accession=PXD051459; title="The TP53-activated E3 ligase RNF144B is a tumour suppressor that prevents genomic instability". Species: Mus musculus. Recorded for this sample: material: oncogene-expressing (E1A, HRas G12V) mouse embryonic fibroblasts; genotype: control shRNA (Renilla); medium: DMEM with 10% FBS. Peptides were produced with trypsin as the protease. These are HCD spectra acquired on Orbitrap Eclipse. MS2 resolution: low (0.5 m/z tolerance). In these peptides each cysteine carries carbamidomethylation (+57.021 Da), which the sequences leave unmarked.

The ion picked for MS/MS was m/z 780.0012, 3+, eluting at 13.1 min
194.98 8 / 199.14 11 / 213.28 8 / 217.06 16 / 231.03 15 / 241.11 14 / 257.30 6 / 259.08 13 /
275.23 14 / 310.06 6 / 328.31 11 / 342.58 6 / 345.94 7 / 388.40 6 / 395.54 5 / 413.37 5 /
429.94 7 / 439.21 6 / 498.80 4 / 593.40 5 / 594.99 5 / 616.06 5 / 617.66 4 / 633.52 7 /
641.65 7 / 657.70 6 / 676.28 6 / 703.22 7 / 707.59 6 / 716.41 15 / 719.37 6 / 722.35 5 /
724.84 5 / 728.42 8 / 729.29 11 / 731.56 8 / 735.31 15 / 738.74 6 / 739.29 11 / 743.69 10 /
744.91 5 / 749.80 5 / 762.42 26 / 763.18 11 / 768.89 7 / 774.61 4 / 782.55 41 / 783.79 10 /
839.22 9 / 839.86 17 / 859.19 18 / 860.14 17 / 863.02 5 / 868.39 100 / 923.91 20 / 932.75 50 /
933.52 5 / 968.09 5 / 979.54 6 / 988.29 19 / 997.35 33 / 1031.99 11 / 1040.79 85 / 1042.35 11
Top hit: EESEEGNSAESAAEERDQDKK [0.99]
Modifications: none
Molecular formula: C90H144N28O45
Taxon: Mus musculus
Neutral mass: 2336.982 Da
Fragment assignments: 231.03 a2; 241.11 b2-H2O; 259.08 b2; 275.23 y2; 633.52 y5; 739.29 y13 2+; 782.55 y14 2+; 839.86 y15 2+; 868.39 y16 2+; 932.75 y17 2+; 997.35 y18 2+; 1040.79 y19 2+